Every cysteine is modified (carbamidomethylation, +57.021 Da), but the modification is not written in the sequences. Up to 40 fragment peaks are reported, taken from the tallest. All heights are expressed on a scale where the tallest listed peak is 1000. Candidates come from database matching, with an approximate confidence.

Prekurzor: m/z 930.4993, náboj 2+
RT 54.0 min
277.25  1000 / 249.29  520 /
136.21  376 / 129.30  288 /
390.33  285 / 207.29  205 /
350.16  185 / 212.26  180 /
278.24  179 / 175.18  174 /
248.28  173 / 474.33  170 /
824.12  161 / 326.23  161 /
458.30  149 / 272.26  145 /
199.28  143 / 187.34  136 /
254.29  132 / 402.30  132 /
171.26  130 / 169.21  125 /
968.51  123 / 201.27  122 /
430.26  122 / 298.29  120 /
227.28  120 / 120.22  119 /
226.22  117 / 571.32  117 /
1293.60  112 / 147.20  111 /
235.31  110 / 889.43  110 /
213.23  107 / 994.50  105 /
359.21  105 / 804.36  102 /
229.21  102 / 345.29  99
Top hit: YLLLPNNPNM[Oxidation]VIVDTK, strong, 90%
PTMs: oxidation on M10
Formula: C84H138N20O25S
Monoisotopic mass: 1858.9863 Da
Mass error: -1.2 ppm
Protein match: Glycerol dehydrogenase (gldA, P0A9S5)
Annotated peaks: 129.30 is y1-18; 147.20 is y1; 248.28 is y2; 249.29 is a2; 277.25 is b2; 345.29 is y3-18; 390.33 is b3

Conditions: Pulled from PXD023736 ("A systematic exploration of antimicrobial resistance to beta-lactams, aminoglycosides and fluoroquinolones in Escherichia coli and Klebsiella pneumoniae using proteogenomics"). Organism: Escherichia coli. Conditions of this sample: material: cell pellet; medium: Mueller-Hinton II broth; time: overnight culture. Enzyme: trypsin. These are HCD spectra acquired on Orbitrap Fusion Lumos. MS2 resolution: low (0.5 m/z tolerance).